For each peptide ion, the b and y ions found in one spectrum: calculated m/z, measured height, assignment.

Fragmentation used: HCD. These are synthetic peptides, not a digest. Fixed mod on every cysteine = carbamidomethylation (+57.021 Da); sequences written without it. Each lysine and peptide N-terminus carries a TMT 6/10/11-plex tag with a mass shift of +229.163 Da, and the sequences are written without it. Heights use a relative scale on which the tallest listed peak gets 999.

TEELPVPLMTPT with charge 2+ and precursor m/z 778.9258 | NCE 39
217.12 959 y2
318.17 130 y3
331.22 40 b1
460.26 100 b2
589.30 579 b3
702.39 999 b4
799.44 380 b5
898.51 949 b6
1108.65 130 b8
1239.69 40 b9

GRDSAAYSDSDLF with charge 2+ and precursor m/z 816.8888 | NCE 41
166.09 140 y1
279.17 70 y2
287.19 40 b1
394.22 210 b6 2+
443.29 80 b2
475.75 200 b7 2+
519.26 160 b8 2+
558.32 130 b3
576.78 999 b9 2+
620.29 130 b10 2+
645.35 40 b4
677.81 799 b11 2+
716.39 50 b5
787.43 160 b6
950.49 50 b7
1152.55 130 b9
1354.61 140 b11

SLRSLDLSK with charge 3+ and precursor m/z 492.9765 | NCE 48
293.70 709 b3 2+
317.20 949 b1
337.21 230 b4 2+
376.28 729 y1
393.76 100 b5 2+
430.29 549 b2
451.27 879 b6 2+
463.31 999 y2
507.81 20 b7 2+
524.32 10 y7 2+
576.39 420 y3
586.39 50 b3
673.42 90 b4
691.42 200 y4
786.50 40 b5
804.50 60 y5
891.53 70 y6
901.53 130 b6

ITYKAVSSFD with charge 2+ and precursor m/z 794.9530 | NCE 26
281.11 40 y2
343.25 270 b1
444.30 100 b2
518.33 220 b5 2+
567.87 829 b6 2+
607.37 60 b3
611.38 559 b7 2+
625.28 20 y6
654.90 569 b8 2+
728.43 999 b9 2+
964.62 40 b4
1035.66 40 b5
1134.73 50 b6
1145.60 110 y8
1246.65 400 y9

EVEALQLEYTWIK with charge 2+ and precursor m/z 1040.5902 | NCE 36
359.21 519 b1
376.28 999 y1
458.28 260 b2
489.36 360 y2
587.32 420 b3
658.36 470 b4
675.44 260 y3
771.45 300 b5
776.49 190 y4
899.50 360 b6
939.55 200 y5
1068.59 120 y6
1141.63 140 b8
1181.68 80 y7

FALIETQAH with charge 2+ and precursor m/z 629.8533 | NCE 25
156.08 999 y1
227.11 420 y2
355.17 40 y3
377.24 50 b1
448.28 30 b2
456.22 110 y4
561.36 120 b3
674.44 180 b4
698.35 30 y6
803.49 190 b5
904.53 90 b6
1032.59 200 b7
1103.63 410 b8

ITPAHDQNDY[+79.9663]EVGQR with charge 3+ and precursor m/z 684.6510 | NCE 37
175.12 280 y1
303.18 50 y2
343.25 140 b1
360.20 220 y3
375.23 200 b5 2+
432.74 619 b6 2+
444.30 330 b2
459.27 190 y4
496.77 140 b7 2+
541.35 20 b3
553.79 120 b8 2+
588.31 70 y5
611.31 190 b9 2+
612.39 999 b4
720.78 50 y11 2+
732.82 90 b10 2+
749.45 70 b5
797.34 70 b11 2+
804.83 50 y13 2+
831.34 140 y6
864.48 70 b6
946.37 140 y7
1060.41 170 y8
1188.47 30 y9
1303.49 120 y10

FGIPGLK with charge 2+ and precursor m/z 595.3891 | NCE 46
376.28 280 y1
377.24 330 b1
407.27 10 y6 2+
434.26 999 b2
489.36 70 y2
546.38 130 y3
547.34 270 b3
643.43 759 y4
701.42 50 b5
756.52 20 y5
813.54 30 y6

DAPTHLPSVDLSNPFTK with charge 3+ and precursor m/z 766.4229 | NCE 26
345.20 40 b1
361.23 170 y4 2+
376.20 589 b5 2+
376.28 120 y1
416.23 30 b2
418.25 60 y5 2+
432.74 529 b6 2+
477.32 150 y2
481.27 50 b7 2+
513.29 20 b3
524.78 100 b8 2+
574.32 100 b9 2+
614.33 80 b4
624.39 100 y3
631.83 509 b10 2+
688.37 390 b11 2+
717.40 579 y11 2+
721.44 999 y4
731.89 280 b12 2+
751.39 270 b5
773.94 100 y12 2+
788.91 649 b13 2+
835.49 250 y5
864.48 569 b6
910.97 30 b15 2+
922.52 270 y6
961.50 20 b16 2+
977.04 10 y16 2+
1035.60 90 y7
1150.63 100 y8
1249.70 20 y9
1336.73 20 y10
1375.74 10 b11
1433.78 190 y11
1462.77 10 b12
1576.82 20 b13